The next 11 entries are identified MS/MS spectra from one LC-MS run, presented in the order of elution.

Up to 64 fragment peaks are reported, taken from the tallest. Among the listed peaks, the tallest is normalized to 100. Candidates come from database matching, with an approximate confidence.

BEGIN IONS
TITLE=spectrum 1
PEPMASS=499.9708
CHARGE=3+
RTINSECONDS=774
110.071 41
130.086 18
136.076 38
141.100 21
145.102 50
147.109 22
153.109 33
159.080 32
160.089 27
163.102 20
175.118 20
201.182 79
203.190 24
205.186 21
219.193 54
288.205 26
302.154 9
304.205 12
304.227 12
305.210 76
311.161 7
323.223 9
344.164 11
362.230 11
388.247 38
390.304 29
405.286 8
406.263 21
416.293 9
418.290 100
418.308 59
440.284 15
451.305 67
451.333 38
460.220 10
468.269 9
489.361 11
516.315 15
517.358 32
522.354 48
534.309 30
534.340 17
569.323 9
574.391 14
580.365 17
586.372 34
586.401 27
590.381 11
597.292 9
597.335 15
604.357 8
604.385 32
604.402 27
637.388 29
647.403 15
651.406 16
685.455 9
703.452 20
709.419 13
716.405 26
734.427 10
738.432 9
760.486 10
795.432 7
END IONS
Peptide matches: {"[iTRAQ8plex]-IVSVGTDAK[iTRAQ8plex]": "high, 99%"}
Elemental formula: C52[13C]14H116N16[15N]2O20
Peaks accounted for:
  451.305 y1
  522.354 y2
  637.388 y3
  738.432 y4
  795.432 y5
  418.290 b1
  517.358 b2
  604.402 b3
  703.452 b4
  760.486 b5
  586.401 b3-H2O
  685.455 b4-H2O
  390.304 a1
  489.361 a2
  305.210 cleaved tag

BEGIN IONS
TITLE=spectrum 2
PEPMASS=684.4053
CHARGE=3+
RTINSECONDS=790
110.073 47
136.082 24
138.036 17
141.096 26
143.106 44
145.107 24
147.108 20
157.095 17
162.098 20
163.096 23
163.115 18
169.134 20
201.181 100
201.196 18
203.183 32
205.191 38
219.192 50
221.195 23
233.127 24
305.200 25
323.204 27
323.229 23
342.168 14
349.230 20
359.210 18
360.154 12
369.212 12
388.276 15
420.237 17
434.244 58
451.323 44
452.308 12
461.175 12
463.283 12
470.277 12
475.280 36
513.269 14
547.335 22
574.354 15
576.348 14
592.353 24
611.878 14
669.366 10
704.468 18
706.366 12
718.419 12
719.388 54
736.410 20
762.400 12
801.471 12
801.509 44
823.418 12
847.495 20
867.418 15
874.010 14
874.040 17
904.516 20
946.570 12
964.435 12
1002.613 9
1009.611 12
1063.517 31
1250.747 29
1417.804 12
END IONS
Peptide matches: {"[iTRAQ8plex]-ELGDK[iTRAQ8plex]VPGPVK[iTRAQ8plex]": "high, 99%"}
Elemental formula: C72[13C]21H159N22[15N]3O25
Peaks accounted for:
  451.323 y1
  704.468 y4
  801.509 y5
  434.244 b1
  547.335 b2
  719.388 b4
  576.348 b5++
  1250.747 b6

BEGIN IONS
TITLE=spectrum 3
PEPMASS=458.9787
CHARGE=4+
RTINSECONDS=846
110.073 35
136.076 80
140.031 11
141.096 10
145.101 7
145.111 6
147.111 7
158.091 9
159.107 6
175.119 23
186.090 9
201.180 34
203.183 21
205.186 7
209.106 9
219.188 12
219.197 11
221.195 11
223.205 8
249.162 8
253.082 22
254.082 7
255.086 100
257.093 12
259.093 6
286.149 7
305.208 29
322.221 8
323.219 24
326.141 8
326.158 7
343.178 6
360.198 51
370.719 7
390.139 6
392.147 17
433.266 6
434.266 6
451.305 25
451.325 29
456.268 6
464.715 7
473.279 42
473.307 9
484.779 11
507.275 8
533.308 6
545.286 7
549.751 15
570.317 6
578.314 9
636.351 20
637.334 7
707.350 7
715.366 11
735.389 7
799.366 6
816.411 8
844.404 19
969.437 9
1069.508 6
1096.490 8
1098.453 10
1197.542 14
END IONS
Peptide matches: {"[iTRAQ8plex]-DSAEVTYVSTDSVR": "fairly high, 90%"}
Elemental formula: C70[13C]7H125N20[15N]O30
Peaks accounted for:
  175.119 y1
  507.275 b2
  578.314 b3
  707.350 b4
  158.091 y1-NH3
  136.076 Imm-Y
  305.208 cleaved tag

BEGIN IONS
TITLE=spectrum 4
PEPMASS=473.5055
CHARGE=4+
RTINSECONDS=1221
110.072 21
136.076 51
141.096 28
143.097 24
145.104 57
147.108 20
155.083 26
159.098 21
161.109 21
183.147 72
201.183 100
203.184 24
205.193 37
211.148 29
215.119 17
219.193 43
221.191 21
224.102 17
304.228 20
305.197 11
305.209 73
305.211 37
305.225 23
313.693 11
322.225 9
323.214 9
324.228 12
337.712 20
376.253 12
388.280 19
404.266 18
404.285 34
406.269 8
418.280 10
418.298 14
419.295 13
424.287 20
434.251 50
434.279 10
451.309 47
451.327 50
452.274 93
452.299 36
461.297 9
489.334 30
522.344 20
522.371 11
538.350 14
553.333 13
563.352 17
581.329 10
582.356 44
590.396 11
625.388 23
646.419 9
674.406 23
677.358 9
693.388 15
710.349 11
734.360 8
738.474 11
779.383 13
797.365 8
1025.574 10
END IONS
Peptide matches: {"[iTRAQ8plex]-EFESMQPLSSK[iTRAQ8plex]": "fairly high, 90%"}
Elemental formula: C69[13C]14H135N19[15N]2O26S
Peaks accounted for:
  451.327 y1
  538.350 y2
  625.388 y3
  738.474 y4
  418.280 y5++
  434.251 b1
  581.329 b2
  710.349 b3
  434.279 y1-NH3
  779.383 b4-H2O
  406.269 a1
  553.333 a2
  305.211 cleaved tag

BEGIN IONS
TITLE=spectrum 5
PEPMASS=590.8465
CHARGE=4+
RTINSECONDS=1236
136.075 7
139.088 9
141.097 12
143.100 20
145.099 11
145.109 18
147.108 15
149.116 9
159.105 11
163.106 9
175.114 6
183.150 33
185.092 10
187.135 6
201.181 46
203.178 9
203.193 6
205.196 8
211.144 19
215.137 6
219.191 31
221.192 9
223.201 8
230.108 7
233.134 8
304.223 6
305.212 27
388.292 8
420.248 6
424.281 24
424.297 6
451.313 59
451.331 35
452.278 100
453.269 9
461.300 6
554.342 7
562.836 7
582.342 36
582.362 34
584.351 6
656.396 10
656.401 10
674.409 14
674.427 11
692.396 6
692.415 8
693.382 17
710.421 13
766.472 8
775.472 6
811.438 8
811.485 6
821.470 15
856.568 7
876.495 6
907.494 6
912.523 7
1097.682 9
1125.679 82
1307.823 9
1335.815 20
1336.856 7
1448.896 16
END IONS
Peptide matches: {"[iTRAQ8plex]-FPGSK[iTRAQ8plex]PILTTQMK[iTRAQ8plex]": "high, 99%"}
Elemental formula: C87[13C]21H182N25[15N]3O27S
Peaks accounted for:
  451.313 y1
  582.362 y2
  710.421 y3
  811.438 y4
  912.523 y5
  452.278 b1
  693.382 b4
  1125.679 b5
  1335.815 b7
  1448.896 b8
  775.472 b9++
  692.396 y3-H2O
  554.342 b5-H2O++
  766.472 b9-H2O++
  424.281 a1
  1097.682 a5
  1307.823 a7
  674.409 int(PGSK[iTRAQ8plex])
  305.212 cleaved tag

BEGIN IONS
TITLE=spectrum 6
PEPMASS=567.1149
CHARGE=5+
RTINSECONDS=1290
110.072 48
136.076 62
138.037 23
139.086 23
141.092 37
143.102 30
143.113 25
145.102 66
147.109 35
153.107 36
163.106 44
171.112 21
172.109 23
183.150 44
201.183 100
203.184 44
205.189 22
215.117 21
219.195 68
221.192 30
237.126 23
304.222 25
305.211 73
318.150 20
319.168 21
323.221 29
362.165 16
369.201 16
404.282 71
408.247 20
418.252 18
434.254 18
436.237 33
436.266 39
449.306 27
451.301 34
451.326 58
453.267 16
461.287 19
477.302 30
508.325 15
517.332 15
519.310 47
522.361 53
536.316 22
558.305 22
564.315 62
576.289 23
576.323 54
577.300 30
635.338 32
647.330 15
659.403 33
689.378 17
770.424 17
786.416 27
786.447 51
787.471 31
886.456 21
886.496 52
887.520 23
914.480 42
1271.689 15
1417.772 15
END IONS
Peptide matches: {"[iTRAQ8plex]-MQAMTK[iTRAQ8plex]PTYTAIVQHAK[iTRAQ8plex]": "fairly high, 90%"}
Elemental formula: C105[13C]21H211N32[15N]3O33S2
Peaks accounted for:
  451.326 y1
  522.361 y2
  659.403 y3
  787.471 y4
  436.266 b1
  564.315 b2
  635.338 b3
  770.424 y4-NH3
  1417.772 y10-H2O
  408.247 a1
  536.316 a2
  436.237 int(VQHA)
  110.072 Imm-H
  136.076 Imm-Y
  305.211 cleaved tag

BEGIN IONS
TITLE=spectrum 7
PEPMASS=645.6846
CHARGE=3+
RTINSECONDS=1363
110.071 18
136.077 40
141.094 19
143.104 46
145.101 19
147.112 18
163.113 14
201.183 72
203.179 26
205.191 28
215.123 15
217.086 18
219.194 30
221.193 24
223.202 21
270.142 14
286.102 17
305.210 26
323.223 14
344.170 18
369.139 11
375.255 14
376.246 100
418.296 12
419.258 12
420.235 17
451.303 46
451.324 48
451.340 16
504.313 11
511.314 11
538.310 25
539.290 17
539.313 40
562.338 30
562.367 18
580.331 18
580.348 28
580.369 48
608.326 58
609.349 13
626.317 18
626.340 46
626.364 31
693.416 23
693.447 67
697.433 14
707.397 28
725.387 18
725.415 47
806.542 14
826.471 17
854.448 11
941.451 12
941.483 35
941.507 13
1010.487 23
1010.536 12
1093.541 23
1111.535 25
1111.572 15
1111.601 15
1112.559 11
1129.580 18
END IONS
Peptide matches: {"[iTRAQ8plex]-AYSVTDSTILEK[iTRAQ8plex]": "high, 99%"}
Elemental formula: C72[13C]14H143N19[15N]2O28
Peaks accounted for:
  451.324 y1
  580.369 y2
  693.447 y3
  806.542 y4
  376.246 b1
  539.313 b2
  626.340 b3
  725.415 b4
  826.471 b5
  941.483 b6
  1129.580 b8
  562.338 y2-H2O
  608.326 b3-H2O
  707.397 b4-H2O
  1010.487 b7-H2O
  1111.572 b8-H2O
  511.314 a2
  217.086 int(TD)
  136.077 Imm-Y
  305.210 cleaved tag
  1112.559 b8-H2O 13C

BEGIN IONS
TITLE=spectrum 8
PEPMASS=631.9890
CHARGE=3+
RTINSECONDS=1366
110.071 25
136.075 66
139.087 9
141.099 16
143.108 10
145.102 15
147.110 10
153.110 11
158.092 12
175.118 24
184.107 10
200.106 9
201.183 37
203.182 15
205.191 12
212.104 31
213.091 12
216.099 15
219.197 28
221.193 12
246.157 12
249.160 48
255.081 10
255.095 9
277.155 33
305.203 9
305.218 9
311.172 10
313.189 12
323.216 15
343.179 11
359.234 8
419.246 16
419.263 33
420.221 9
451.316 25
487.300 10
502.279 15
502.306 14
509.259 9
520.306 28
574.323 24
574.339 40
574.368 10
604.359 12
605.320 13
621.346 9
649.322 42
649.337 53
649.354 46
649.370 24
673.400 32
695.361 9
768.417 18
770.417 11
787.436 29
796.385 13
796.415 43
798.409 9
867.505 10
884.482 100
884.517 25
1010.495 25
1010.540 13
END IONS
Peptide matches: {"[iTRAQ8plex]-NTEFVDPNVSQLAR": "high, 99%"}
Elemental formula: C75[13C]7H132N23[15N]O27
Peaks accounted for:
  175.118 y1
  246.157 y2
  359.234 y3
  487.300 y4
  574.323 y5
  673.400 y6
  787.436 y7
  884.482 y8
  419.263 b1
  520.306 b2
  649.354 b3
  796.415 b4
  1010.495 b6
  158.092 y1-NH3
  770.417 y7-NH3
  502.306 b2-H2O
  621.346 a3
  768.417 a4
  311.172 int(PNV)
  313.189 int(QLA)
  305.218 cleaved tag

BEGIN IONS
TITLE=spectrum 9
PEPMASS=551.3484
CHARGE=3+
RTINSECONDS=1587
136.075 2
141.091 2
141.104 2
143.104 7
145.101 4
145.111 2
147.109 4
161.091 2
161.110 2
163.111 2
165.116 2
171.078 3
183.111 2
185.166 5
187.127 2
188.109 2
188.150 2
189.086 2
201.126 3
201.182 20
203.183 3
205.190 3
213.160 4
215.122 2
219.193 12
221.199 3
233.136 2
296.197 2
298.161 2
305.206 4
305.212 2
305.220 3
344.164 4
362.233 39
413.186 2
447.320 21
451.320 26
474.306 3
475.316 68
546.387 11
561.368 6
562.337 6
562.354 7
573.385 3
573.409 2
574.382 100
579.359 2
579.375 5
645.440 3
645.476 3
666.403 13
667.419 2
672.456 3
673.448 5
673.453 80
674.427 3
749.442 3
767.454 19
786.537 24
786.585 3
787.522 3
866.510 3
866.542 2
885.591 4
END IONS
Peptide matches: {"[iTRAQ8plex]-GIVVLVTSQK[iTRAQ8plex]": "high, 99%"}
Elemental formula: C61[13C]14H134N18[15N]2O20
Peaks accounted for:
  451.320 y1
  579.375 y2
  666.403 y3
  767.454 y4
  362.233 b1
  475.316 b2
  574.382 b3
  673.453 b4
  786.537 b5
  561.368 y2-H2O
  562.354 y2-NH3
  749.442 y4-H2O
  447.320 a2
  546.387 a3
  161.091 int(TS-CO)
  171.078 int(TS-H2O)
  183.111 int(VT-H2O)
  185.166 int(IV-CO)
  189.086 int(TS)
  201.126 int(VT)
  213.160 int(IV)
  305.212 cleaved tag

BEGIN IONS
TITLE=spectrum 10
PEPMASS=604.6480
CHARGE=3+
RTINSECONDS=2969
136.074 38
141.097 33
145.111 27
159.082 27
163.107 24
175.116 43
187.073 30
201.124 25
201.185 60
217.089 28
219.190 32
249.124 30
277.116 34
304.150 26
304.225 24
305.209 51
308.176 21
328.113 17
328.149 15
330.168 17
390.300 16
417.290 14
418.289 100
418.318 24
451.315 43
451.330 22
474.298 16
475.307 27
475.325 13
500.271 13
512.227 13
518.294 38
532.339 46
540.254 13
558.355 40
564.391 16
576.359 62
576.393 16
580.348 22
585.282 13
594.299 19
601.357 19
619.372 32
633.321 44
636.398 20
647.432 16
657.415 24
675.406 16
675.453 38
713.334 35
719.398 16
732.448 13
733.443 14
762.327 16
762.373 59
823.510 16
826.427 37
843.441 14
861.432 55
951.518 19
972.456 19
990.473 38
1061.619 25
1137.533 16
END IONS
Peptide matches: {"[iTRAQ8plex]-LGTVFEVEDTLER": "high, 99%"}
Elemental formula: C73[13C]7H130N19[15N]O27
Peaks accounted for:
  175.116 y1
  304.150 y2
  518.294 y4
  633.321 y5
  762.373 y6
  861.432 y7
  990.473 y8
  1137.533 y9
  418.289 b1
  475.325 b2
  576.359 b3
  675.453 b4
  951.518 b6
  500.271 y4-H2O
  843.441 y7-H2O
  972.456 y8-H2O
  558.355 b3-H2O
  657.415 b4-H2O
  390.300 a1
  647.432 a4
  330.168 int(DTL)
  305.209 cleaved tag

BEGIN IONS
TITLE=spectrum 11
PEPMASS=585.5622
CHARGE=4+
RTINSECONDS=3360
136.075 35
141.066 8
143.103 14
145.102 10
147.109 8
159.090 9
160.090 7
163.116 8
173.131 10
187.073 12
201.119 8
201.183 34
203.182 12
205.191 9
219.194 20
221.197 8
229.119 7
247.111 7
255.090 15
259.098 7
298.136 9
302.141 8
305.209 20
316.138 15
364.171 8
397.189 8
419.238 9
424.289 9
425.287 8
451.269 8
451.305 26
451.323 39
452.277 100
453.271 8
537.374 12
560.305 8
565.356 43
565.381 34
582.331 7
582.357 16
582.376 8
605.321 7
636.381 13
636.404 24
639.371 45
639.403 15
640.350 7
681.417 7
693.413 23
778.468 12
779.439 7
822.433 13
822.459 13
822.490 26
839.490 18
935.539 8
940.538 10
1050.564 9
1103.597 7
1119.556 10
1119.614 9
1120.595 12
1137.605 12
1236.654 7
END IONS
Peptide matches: {"[iTRAQ8plex]-FIAGELDSVYTSLGMK[iTRAQ8plex]": "high, 99%"}
Elemental formula: C92[13C]14H171N23[15N]2O31S
Peaks accounted for:
  451.323 y1
  582.357 y2
  639.371 y3
  839.490 y5
  940.538 y6
  1103.597 y7
  452.277 b1
  565.356 b2
  636.404 b3
  693.413 b4
  822.459 b5
  935.539 b6
  1050.564 b7
  1137.605 b8
  1236.654 b9
  1119.614 b8-H2O
  424.289 a1
  537.374 a2
  187.073 int(GE)
  201.119 int(SL)
  229.119 int(LD)
  136.075 Imm-Y
  305.209 cleaved tag

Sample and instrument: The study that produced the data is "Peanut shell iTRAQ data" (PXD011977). The sample originates from Arachis hypogaea. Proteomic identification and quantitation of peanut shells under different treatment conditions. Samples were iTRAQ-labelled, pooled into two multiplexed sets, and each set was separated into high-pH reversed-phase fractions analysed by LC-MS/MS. The sample: run type: fraction series; material: shell; extract: high-pH reversed-phase peptide fraction; itraq channels: mixed treatment conditions. The peptides come from proteins digested with trypsin. The instrument used was TripleTOF 5600.